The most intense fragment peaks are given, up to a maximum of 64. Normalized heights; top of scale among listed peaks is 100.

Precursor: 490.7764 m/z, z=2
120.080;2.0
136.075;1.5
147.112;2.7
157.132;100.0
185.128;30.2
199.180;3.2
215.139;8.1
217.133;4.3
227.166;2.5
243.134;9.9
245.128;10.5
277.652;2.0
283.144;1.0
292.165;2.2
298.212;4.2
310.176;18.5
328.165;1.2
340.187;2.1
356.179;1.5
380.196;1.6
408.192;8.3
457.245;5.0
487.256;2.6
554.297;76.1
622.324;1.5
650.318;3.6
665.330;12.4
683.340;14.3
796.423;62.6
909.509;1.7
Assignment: AILEPFYK - 99%
Modifications: none; Formula: C49H73N9O12; Calculated monoisotopic mass: 979.5379 Da; Bond coverage: 7 of 7; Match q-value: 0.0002; From protein: SnoaL-like domain-containing protein (HPBE_LOCUS351, A0A183F2I9); Position in protein: 19-26; Organism: Heligmosomoides polygyrus; Observed mass: 979.538 Da
Assignments: 120.080 imm F, 136.075 imm Y, 147.112 y1+, 157.132 a2+, 185.128 b2+, 215.139 LE-CO internal, 217.133 PF-CO internal, 243.134 LE internal, 245.128 PF internal, 277.652 y4++, 292.165 y2-H2O+, 298.212 b3+, 310.176 y2+, 340.187 LEP internal, 408.192 PFY internal, 457.245 y3+, 487.256 LEPF internal, 554.297 y4+, 665.330 y5-H2O+, 683.340 y5+, 796.423 y6+, 909.509 y7+

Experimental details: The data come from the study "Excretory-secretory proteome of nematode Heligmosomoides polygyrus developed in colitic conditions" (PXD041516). The sample was prepared from Heligmosomoides polygyrus bakeri. Sample details: material: excretory-secretory products; time: L4 stage (6 days post infection). Proteins were proteolysed with trypsin. The peptides were measured on LTQ Orbitrap Elite.